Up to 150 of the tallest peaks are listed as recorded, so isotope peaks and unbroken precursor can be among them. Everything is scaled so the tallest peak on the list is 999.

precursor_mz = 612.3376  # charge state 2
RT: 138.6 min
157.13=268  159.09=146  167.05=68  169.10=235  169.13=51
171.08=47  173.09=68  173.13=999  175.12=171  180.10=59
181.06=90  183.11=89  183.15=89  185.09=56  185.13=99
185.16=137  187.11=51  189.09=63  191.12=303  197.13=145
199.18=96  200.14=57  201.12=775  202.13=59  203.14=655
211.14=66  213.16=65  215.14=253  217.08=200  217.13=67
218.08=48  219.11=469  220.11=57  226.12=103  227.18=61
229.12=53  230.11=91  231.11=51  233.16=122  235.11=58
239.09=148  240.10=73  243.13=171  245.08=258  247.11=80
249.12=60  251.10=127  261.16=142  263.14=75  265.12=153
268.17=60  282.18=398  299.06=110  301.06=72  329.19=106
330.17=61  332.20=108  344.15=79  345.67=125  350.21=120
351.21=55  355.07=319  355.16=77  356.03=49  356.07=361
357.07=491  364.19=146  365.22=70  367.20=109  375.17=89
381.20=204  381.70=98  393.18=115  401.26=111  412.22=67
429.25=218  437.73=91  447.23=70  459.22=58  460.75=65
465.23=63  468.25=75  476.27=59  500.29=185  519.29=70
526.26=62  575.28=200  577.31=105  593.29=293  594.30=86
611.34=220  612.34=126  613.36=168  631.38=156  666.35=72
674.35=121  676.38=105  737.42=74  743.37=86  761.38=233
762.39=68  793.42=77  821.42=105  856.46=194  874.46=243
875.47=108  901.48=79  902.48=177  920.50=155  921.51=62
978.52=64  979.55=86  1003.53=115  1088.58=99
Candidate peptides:
- TVYTQPALFAI - 0.99
PTMs: none
Monoisotopic mass: 1222.6598 Da
Precursor error: +0.7 ppm
Bonds covered: 7 of 10
Taxon: Aquifex aeolicus
Termini: one end was not made by the enzyme
Order not shown by the fragments: T1-V2, P6-A7, A10-I11
Assignments: 173.13: a2, 183.11: b2-H2O, 185.13: y2-H2O, 201.12: b2, 202.13: b2 isotope, 203.14: y2, 282.18: internal PAL, 332.20: y3-H2O, 350.21: y3, 351.21: y3 isotope, 364.19: b3, 375.17: internal YTQ-H2O, 393.18: internal YTQ, 429.25: internal PALF, 447.23: b4-H2O, 465.23: b4, 500.29: internal PALFA, 575.28: b5-H2O, 593.29: b5, 612.34: parent++, 631.38: y6, 743.37: b7-H2O, 761.38: b7, 762.39: b7 isotope, 856.46: b8-H2O, 874.46: b8, 875.47: b8 isotope, 1003.53: b9-H2O

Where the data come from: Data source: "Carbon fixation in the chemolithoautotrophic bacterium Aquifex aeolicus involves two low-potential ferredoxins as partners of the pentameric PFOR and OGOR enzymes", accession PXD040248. The sample was prepared from Aquifex aeolicus. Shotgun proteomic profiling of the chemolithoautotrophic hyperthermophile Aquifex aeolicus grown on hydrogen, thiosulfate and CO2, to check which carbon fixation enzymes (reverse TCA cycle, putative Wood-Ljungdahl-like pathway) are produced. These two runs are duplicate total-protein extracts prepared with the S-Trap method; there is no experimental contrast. Sample conditions: strain: VF5; material: cells; medium: SME mineral medium with thiosulfate under H2/CO2; time: late exponential phase; extract: total protein extract (5% SDS), S-Trap digestion. Proteolysis: trypsin. Which instrument and fragmentation? Q Exactive and HCD.